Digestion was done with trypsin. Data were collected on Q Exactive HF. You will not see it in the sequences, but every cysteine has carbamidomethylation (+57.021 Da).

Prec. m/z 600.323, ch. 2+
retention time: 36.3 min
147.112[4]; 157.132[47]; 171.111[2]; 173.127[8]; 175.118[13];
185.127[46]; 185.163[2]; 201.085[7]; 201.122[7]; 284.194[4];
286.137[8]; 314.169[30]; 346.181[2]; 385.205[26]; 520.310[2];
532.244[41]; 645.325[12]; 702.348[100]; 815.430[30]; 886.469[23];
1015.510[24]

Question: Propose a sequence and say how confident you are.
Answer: AIEALGLGENGR
Reliability: 0.99

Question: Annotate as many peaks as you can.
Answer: 175.118 y1; 346.181 y3; 532.244 y5; 645.325 y6; 702.348 y7; 815.430 y8; 886.469 y9; 1015.510 y10; 185.127 b2; 314.169 b3; 385.205 b4; 157.132 a2; 171.111 int(LG); 201.085 int(EA); 284.194 int(LGL)

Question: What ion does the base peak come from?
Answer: You are looking at y7 at m/z 702.348, which corresponds to the last 7 residues (GLGENGR), charge 1+.

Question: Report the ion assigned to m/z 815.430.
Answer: Ion: y8. m/z: 815.430. Corresponds to the last 8 residues (LGLGENGR), charge 1+.